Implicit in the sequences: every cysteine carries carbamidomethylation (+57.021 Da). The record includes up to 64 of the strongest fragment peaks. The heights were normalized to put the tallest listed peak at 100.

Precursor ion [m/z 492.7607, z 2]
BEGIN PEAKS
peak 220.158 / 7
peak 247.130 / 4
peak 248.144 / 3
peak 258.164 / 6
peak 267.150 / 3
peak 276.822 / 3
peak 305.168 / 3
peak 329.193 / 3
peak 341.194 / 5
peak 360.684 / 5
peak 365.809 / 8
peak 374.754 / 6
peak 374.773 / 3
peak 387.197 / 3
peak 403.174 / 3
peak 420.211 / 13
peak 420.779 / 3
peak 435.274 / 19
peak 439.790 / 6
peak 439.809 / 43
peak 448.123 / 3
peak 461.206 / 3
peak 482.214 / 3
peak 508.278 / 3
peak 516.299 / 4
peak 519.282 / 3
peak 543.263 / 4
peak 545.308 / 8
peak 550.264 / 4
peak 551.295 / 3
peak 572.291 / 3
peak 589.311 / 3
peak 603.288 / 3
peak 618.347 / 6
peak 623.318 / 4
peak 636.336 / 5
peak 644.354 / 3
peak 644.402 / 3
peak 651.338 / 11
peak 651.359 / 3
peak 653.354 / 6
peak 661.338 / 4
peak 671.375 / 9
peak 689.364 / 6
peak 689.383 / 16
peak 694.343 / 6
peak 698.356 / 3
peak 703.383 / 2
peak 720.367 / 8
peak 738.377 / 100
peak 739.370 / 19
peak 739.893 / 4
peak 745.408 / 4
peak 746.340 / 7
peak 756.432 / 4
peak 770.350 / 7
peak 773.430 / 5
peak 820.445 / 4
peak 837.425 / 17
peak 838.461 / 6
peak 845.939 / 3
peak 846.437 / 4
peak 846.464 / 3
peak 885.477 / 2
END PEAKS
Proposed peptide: FVSTDLFR, probability 0.90
PTMs: none; Calculated monoisotopic mass: 983.5076 Da; Mass error: -0.8 ppm; Backbone bonds with an ion: 3 of 7; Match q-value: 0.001; Protein: histidine kinase (ntrY, A0A0H3C8W0); Residues: 247-254; Precursor neutral mass: 983.507 Da; Order not fixed by the main ion series: F1-V2, T4-D5, L6-R8
Annotated peaks:
  360.684 y6-H2O 2+
  435.274 y3
  651.338 y5
  720.367 y6-H2O
  738.377 y6

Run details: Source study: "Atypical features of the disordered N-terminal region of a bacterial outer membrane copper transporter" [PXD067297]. In terms of species, the sample is from Caulobacter vibrioides NA1000. Sample conditions: strain: NA1000; medium: PYE. Proteolytic enzyme: trypsin. Note that the instrument was timsTOF Pro.